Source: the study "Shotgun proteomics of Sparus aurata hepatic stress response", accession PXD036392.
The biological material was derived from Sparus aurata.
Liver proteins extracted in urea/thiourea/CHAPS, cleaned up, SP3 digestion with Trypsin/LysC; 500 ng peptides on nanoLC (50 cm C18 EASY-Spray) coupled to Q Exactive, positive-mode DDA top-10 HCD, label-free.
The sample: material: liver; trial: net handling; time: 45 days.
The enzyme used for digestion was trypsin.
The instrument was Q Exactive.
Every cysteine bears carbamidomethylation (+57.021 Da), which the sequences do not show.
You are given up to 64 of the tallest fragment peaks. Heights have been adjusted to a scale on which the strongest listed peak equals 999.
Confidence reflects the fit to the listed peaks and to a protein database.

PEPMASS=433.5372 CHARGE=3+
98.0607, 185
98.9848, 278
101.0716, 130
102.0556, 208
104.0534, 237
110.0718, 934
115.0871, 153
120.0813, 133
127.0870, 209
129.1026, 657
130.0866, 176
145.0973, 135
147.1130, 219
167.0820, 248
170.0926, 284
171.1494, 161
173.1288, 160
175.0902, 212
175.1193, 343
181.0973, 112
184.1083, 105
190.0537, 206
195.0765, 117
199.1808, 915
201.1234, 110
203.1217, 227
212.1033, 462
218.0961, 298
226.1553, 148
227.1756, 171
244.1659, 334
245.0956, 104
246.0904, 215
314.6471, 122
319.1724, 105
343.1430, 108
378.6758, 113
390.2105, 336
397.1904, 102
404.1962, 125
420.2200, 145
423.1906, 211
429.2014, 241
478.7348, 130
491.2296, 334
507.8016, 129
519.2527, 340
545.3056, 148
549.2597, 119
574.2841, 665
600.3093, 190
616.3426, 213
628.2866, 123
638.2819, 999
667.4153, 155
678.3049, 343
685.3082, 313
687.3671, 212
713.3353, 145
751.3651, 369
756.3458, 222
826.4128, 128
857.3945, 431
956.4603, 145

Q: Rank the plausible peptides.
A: PNMVTAGHSCPK
Chance of being right: 99%
Runners-up: none found

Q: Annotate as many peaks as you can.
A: 104.0534 [Imm-M], 110.0718 [Imm-H], 129.1026 [y1-H2O], 130.0866 [y1-NH3], 147.1130 [y1], 184.1083 [a2], 195.0765 [b2-NH3], 212.1033 [b2], 226.1553 [y2-H2O], 244.1659 [y2], 314.6471 [y5++], 343.1430 [b3], 378.6758 [y7++], 404.1962 [y3], 429.2014 [y8++], 478.7348 [y9++], 491.2296 [y4], 628.2866 [y5], 685.3082 [y6], 756.3458 [y7], 857.3945 [y8], 956.4603 [y9]

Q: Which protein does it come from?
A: Fructose-bisphosphate aldolase (ALDOA, A0A671VEZ0), residues 231 to 242.

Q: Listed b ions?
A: b2 and b3.

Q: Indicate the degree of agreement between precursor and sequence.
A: Taking 433.5375 as the calculated m/z, the error equals -0.7 ppm.